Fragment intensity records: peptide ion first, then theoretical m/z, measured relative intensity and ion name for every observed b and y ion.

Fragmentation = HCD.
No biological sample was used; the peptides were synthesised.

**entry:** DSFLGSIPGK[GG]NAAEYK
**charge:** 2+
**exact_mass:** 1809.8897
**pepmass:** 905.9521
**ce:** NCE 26
moz=147.113; intensity=1; ion=y1
moz=310.176; intensity=5; ion=y2
moz=350.135; intensity=14; ion=b3
moz=439.219; intensity=2; ion=y3
moz=463.219; intensity=7; ion=b4
moz=510.256; intensity=2; ion=y4
moz=520.240; intensity=6; ion=b5
moz=546.278; intensity=12; ion=y9++
moz=581.293; intensity=2; ion=y5
moz=602.820; intensity=2; ion=y10++
moz=607.272; intensity=10; ion=b6
moz=646.336; intensity=1; ion=y11++
moz=674.846; intensity=4; ion=y12++
moz=695.336; intensity=5; ion=y6
moz=720.356; intensity=4; ion=b7
moz=731.388; intensity=5; ion=y13++
moz=804.923; intensity=2; ion=y14++
moz=937.474; intensity=1; ion=y7
moz=994.495; intensity=3; ion=y8
moz=1091.548; intensity=100; ion=y9
moz=1204.632; intensity=7; ion=y10
moz=1291.664; intensity=5; ion=y11
moz=1348.686; intensity=14; ion=y12
moz=1461.770; intensity=2; ion=y13
END

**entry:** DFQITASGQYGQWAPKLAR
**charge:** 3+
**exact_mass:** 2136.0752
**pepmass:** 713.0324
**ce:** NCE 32
moz=175.119; intensity=19; ion=y1
moz=246.156; intensity=16; ion=y2
moz=263.103; intensity=53; ion=b2
moz=292.698; intensity=2; ion=y5++
moz=359.240; intensity=14; ion=y3
moz=391.161; intensity=86; ion=b3
moz=421.256; intensity=2; ion=y7++
moz=487.335; intensity=5; ion=y4
moz=504.245; intensity=13; ion=b4
moz=513.796; intensity=15; ion=y9++
moz=584.388; intensity=100; ion=y5
moz=595.327; intensity=21; ion=y10++
moz=605.293; intensity=6; ion=b5
moz=655.425; intensity=58; ion=y6
moz=659.357; intensity=9; ion=y11++
moz=687.867; intensity=31; ion=y12++
moz=731.383; intensity=59; ion=y13++
moz=766.902; intensity=42; ion=y14++
moz=817.426; intensity=90; ion=y15++
moz=841.504; intensity=52; ion=y7
moz=873.968; intensity=33; ion=y16++
moz=937.997; intensity=2; ion=y17++
moz=969.563; intensity=15; ion=y8
moz=1026.584; intensity=59; ion=y9
moz=1189.648; intensity=37; ion=y10
moz=1374.728; intensity=3; ion=y12
moz=1461.760; intensity=2; ion=y13
END

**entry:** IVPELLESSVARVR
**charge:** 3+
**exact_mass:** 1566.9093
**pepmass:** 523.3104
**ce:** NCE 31
moz=175.119; intensity=3; ion=y1
moz=213.160; intensity=8; ion=b2
moz=387.733; intensity=3; ion=y7++
moz=452.254; intensity=5; ion=y8++
moz=508.796; intensity=9; ion=y9++
moz=565.338; intensity=34; ion=y10++
moz=629.859; intensity=22; ion=y11++
moz=678.386; intensity=100; ion=y12++
END

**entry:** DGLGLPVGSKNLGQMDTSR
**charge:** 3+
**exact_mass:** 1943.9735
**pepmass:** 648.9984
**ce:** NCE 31
moz=173.056; intensity=2; ion=b2
moz=175.119; intensity=4; ion=y1
moz=262.151; intensity=2; ion=y2
moz=286.140; intensity=14; ion=b3
moz=343.161; intensity=29; ion=b4
moz=363.199; intensity=12; ion=y3
moz=456.245; intensity=8; ion=b5
moz=478.226; intensity=4; ion=y4
moz=575.288; intensity=2; ion=y10++
moz=609.266; intensity=7; ion=y5
moz=618.804; intensity=3; ion=y11++
moz=647.314; intensity=18; ion=y12++
moz=696.849; intensity=11; ion=y13++
moz=745.375; intensity=100; ion=y14++
moz=794.346; intensity=21; ion=y7
moz=801.917; intensity=4; ion=y15++
moz=830.428; intensity=12; ion=y16++
moz=907.430; intensity=8; ion=y8
moz=1021.473; intensity=14; ion=y9
moz=1149.568; intensity=3; ion=y10
moz=1236.600; intensity=2; ion=y11
moz=1293.622; intensity=7; ion=y12
moz=1392.690; intensity=1; ion=y13
END

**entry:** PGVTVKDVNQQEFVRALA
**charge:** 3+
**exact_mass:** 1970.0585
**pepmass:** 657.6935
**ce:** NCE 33
moz=155.081; intensity=100; ion=b2
moz=203.139; intensity=5; ion=y2
moz=254.150; intensity=47; ion=b3
moz=349.198; intensity=10; ion=b7++
moz=355.198; intensity=20; ion=b4
moz=398.732; intensity=7; ion=b8++
moz=430.277; intensity=29; ion=y4
moz=454.266; intensity=18; ion=b5
moz=455.753; intensity=9; ion=b9++
moz=519.783; intensity=17; ion=b10++
moz=529.346; intensity=24; ion=y5
moz=582.361; intensity=6; ion=b6
moz=583.812; intensity=6; ion=b11++
moz=648.333; intensity=3; ion=b12++
moz=676.414; intensity=48; ion=y6
moz=697.388; intensity=8; ion=b7
moz=759.407; intensity=12; ion=y13++
moz=796.456; intensity=9; ion=b8
moz=805.457; intensity=53; ion=y7
moz=808.941; intensity=5; ion=y14++
moz=849.452; intensity=3; ion=b15++
moz=859.465; intensity=10; ion=y15++
moz=884.971; intensity=5; ion=b16++
moz=908.999; intensity=4; ion=y16++
moz=910.499; intensity=9; ion=b9
moz=933.515; intensity=28; ion=y8
moz=937.510; intensity=14; ion=y17++
moz=941.513; intensity=2; ion=b17++
moz=1038.558; intensity=5; ion=b10
moz=1061.574; intensity=8; ion=y9
moz=1175.617; intensity=7; ion=y10
moz=1274.685; intensity=3; ion=y11
moz=1389.712; intensity=7; ion=y12
moz=1517.807; intensity=2; ion=y13
END